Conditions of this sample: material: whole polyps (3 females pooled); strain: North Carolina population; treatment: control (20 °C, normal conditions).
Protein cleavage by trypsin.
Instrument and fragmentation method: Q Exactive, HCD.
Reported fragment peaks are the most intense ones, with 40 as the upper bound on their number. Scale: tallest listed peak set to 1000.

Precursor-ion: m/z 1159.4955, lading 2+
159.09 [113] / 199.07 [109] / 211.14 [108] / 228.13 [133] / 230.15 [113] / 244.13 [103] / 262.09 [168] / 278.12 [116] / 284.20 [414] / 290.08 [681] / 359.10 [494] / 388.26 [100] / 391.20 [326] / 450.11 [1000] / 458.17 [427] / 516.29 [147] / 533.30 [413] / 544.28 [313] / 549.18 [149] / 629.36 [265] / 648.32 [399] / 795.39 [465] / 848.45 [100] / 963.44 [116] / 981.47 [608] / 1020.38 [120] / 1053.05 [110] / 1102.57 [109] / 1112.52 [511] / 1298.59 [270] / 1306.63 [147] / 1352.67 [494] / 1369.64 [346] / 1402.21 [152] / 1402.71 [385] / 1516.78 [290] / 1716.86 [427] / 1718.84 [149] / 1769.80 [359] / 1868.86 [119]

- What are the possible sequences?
  C[+57.0215]EC[+57.0215]VGDDIAWMWFDKDGTL 0.99

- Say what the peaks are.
  * 159.09 = imm W
* 244.13 = int(DK)
* 262.09 = a2
* 290.08 = b2
* 391.20 = int(FDK)
* 450.11 = b3
* 533.30 = y5
* 549.18 = b4
* 648.32 = y6
* 795.39 = y7
* 981.47 = y8
* 1020.38 = b9
* 1112.52 = y9
* 1298.59 = y10
* 1369.64 = y11
* 1769.80 = y15
* 1868.86 = y16

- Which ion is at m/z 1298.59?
  The peak at m/z 1298.59 belongs to y10, i.e. the last 10 residues (WMWFDKDGTL), charge 1+.

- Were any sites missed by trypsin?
  Yes, 1: after K15.